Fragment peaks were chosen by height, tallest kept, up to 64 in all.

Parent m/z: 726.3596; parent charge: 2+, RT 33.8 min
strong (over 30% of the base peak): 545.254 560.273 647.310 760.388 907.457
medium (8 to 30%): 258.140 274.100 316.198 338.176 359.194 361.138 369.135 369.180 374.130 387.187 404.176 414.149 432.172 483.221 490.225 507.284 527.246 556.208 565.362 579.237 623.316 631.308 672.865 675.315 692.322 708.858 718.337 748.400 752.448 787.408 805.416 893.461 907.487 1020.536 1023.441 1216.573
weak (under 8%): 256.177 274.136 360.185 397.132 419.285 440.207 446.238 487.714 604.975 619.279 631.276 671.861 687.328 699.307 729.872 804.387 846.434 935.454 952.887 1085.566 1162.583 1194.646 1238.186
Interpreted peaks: 446.238 (y4) | 560.273 (y5 +N) | 647.310 (y6 +S) | 760.388 (y7 +L) | 907.457 (y8 +F) | 1020.536 (y9 +L) | 274.100 (b3 +SAD) | 361.138 (b4 +S) | 432.172 (b5 +A) | 545.254 (b6 +L) | 692.322 (b7 +F) | 805.416 (b8 +L) | 256.177 (y2-18) | 527.246 (b6-18) | 787.408 (b8-18) | 404.176 (a5) | 374.130 (int(SNGD)) | 387.187 (int(DSAL))
Candidate: SADSALFLSNGDVR (confidence 99%)
Elemental formula: C61H98N18O23; Calculated mass: 1450.7052 Da; Mass error: -0.4 ppm; Matched intensity: 54%; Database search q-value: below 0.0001; Observed mass: 1450.705 Da; Cleavage: one end was not made by the enzyme

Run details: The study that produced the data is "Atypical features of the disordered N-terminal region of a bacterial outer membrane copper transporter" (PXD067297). The biological material was derived from Caulobacter vibrioides NA1000. Digested with trypsin. The experiment used timsTOF Pro as its mass spectrometer.